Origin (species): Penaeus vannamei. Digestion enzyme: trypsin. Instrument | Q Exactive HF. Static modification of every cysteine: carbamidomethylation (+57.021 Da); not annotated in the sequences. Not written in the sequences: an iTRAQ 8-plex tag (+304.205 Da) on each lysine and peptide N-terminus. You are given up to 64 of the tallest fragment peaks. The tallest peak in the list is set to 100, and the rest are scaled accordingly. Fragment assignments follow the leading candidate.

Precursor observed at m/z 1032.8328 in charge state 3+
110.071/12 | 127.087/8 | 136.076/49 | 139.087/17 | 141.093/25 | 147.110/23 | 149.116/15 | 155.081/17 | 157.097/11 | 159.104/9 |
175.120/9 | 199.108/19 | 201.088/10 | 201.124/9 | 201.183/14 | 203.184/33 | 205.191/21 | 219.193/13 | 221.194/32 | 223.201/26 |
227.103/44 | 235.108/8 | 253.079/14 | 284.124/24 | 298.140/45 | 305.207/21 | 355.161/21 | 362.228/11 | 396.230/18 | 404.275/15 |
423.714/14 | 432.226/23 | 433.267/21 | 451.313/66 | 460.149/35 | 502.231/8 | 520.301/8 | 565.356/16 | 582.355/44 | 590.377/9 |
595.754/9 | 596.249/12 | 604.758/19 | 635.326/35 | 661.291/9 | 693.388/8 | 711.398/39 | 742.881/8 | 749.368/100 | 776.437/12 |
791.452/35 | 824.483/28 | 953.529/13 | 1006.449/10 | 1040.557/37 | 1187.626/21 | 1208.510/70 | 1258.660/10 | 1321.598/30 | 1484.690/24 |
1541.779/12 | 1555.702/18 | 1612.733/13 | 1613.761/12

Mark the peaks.
451.31 → y1
582.36 → y2
711.40 → y3
824.48 → y4
953.53 → y5
1040.56 → y6
1187.63 → y7
1258.66 → y8
742.88 → y10++
1541.78 → y11
362.23 → b1
433.27 → b2
520.30 → b3
635.33 → b4
749.37 → b5
1006.45 → b7
1208.51 → b9
1321.60 → b10
1555.70 → b12
1612.73 → b13
693.39 → y3-H2O
127.09 → GP-CO internal
155.08 → GP internal
199.11 → PE-CO internal
201.09 → EA internal
227.10 → PE internal
235.11 → YA internal
284.12 → GPE internal
298.14 → PEA internal
355.16 → AGPE internal
460.15 → PCSD internal
136.08 → Imm-Y

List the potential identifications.
* GASDNPCSDIYAGPEAFSEIEMK 99%

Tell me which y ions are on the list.
y1, y2, y3, y4, y5, y6, y7, y8, y10 and y11.

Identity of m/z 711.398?
The ion y3 gives the peak at m/z 711.398; it corresponds to the last 3 residues (EMK), charge 1+.

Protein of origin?
Carboxypeptidase B (Q20AS8), residues 140 to 162 (not unique: other genes encoding it, 1).

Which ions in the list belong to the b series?
b1, b2, b3, b4, b5, b7, b9, b10, b12 and b13.